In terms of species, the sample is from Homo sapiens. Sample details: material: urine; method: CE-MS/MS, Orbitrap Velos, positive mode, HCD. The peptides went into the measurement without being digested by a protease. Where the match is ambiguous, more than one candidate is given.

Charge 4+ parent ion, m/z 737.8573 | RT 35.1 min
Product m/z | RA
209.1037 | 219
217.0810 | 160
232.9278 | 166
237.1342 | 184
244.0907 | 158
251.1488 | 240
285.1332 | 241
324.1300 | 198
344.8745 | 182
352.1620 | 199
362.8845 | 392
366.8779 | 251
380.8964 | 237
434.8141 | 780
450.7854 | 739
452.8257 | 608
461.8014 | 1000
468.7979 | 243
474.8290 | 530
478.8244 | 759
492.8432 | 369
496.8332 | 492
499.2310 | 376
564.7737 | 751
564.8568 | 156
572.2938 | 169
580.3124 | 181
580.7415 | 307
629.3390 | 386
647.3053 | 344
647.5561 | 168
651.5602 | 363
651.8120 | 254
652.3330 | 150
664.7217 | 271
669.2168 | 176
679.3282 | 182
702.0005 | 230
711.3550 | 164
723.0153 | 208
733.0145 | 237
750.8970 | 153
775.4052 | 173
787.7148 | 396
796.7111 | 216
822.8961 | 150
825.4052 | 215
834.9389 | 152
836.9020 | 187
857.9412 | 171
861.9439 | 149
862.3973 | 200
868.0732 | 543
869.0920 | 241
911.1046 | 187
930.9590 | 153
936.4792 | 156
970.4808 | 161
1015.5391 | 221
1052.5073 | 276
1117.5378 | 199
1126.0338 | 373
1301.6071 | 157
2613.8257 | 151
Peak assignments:
m/z 868.0732: b(21)+++
m/z 629.3390: b(5)
m/z 1126.0338: b(18)++
m/z 1052.5073: b(17)++
m/z 702.0005: b(17)+++
m/z 796.7111: b(19)+++
m/z 1301.6071: b(21)++
m/z 750.8970: b(12)++
Candidate: KGKWERPFEVKDTEEEDFHVDQVT, fairly high, 90%
Formula: C131H194N34O44
Calculated mass: 2947.3988 Da
Precursor error: +0.4 ppm
Matched intensity: 13%
Bonds covered: 6 of 23
Source protein: Alpha-1-antitrypsin (SERPINA1, P01009)
Species: Homo sapiens
Neutral mass: 2947.400 Da